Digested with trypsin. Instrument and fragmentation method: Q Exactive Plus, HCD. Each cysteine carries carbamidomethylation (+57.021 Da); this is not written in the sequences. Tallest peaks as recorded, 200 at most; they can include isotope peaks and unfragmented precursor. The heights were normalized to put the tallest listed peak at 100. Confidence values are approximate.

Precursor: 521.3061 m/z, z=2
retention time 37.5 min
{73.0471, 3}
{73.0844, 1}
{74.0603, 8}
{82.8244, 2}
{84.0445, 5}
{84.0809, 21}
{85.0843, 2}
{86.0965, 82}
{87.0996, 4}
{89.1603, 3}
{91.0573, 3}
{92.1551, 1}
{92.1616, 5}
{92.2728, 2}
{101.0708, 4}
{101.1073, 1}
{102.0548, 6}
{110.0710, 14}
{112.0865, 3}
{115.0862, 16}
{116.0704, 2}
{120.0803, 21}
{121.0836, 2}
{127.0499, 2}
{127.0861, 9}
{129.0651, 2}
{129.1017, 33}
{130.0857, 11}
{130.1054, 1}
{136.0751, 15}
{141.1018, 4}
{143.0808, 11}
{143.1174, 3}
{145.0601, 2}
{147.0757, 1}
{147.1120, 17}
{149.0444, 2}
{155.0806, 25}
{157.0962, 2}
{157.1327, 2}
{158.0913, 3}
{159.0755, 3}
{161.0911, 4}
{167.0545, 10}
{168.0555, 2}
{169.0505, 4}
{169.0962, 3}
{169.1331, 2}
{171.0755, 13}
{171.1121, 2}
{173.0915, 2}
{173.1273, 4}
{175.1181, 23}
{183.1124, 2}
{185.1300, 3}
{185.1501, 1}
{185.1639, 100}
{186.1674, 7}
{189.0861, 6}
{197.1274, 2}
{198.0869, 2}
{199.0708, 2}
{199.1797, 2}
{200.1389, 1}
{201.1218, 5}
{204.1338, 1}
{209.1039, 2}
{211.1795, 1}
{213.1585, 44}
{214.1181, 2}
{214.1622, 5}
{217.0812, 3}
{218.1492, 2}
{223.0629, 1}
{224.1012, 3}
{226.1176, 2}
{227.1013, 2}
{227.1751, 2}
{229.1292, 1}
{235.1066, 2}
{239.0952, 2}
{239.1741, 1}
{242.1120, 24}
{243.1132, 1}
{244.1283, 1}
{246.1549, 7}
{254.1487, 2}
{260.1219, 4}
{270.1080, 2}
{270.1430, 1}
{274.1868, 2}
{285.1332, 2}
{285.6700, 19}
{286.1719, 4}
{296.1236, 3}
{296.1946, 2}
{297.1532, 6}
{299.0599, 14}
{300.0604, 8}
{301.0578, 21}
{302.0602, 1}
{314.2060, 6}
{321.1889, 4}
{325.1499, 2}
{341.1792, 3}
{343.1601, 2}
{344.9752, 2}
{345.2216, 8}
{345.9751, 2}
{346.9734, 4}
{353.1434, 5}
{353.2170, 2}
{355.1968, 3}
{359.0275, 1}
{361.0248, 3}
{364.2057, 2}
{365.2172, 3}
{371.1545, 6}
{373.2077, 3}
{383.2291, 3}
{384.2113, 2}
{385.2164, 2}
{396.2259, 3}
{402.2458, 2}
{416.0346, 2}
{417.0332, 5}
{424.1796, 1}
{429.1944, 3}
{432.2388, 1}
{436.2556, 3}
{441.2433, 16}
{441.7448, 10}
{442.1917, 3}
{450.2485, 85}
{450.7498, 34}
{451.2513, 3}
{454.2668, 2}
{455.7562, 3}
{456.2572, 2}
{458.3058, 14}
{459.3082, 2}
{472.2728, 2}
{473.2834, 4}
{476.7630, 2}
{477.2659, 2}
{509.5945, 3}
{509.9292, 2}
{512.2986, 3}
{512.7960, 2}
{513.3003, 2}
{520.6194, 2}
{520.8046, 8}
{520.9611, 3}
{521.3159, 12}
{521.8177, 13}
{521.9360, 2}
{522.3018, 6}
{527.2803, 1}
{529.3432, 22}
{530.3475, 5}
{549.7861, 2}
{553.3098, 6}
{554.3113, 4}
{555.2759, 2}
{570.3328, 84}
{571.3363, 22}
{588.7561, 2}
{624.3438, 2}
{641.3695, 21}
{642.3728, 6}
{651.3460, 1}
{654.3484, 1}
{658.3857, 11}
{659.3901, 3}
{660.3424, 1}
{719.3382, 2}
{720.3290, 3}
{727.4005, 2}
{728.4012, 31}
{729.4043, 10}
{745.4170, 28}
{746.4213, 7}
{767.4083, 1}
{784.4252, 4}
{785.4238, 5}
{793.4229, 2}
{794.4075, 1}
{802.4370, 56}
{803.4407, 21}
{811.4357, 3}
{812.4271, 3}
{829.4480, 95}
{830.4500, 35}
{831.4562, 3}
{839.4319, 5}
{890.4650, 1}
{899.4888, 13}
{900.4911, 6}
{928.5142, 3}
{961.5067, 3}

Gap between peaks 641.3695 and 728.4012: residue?
The observed gap, 87.0317, agrees with the residue mass of serine (S), 87.0320.

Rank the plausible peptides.
LVTSAPAQVR (99%)

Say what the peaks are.
74.0603 immonium T | 84.0445 immonium Q-17 | 86.0965 immonium L/I | 87.0996 immonium L/I iso1 | 101.0708 immonium Q | 112.0865 immonium R-17 | 141.1018 internal AP-28 | 158.0913 y1-17 | 159.0755 internal SA | 161.0911 internal TS-28 | 169.0962 internal AP | 171.0755 internal TS-18 | 173.1273 internal VT-28 | 175.1181 y1 | 183.1124 internal VT-18 | 185.1639 a2 | 186.1674 a2 iso1 | 189.0861 internal TS | 201.1218 internal VT | 213.1585 b2 | 214.1622 b2 iso1 | 242.1120 internal TSA-18 | 243.1132 internal TSA-18 iso1 | 260.1219 internal TSA | 274.1868 y2 | 285.6700 y5^2 | 286.1719 y5^2 iso1 | 296.1946 b3-18 | 297.1532 internal PAQ | 314.2060 b3 | 321.1889 y6^2 | 383.2291 b4-18 | 385.2164 y3-17 | 402.2458 y3 | 454.2668 b5-18 | 455.7562 y9-18^2 | 456.2572 y9-18^2 iso1 | 472.2728 b5 | 473.2834 y4 | 512.2986 prec-18^2 | 512.7960 prec-18^2 iso1 | 513.3003 prec-18^2 iso2 | 553.3098 y5-17 | 554.3113 y5-17 iso1 | 570.3328 y5 | 571.3363 y5 iso1 | 624.3438 y6-17 | 641.3695 y6 | 642.3728 y6 iso1 | 728.4012 y7 | 729.4043 y7 iso1 | 811.4357 y8-18 | 812.4271 y8-17 | 829.4480 y8 | 830.4500 y8 iso1 | 831.4562 y8 iso2 | 928.5142 y9

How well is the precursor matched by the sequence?
The theoretical value, m/z 521.3062, yields a relative error of -0.2 ppm.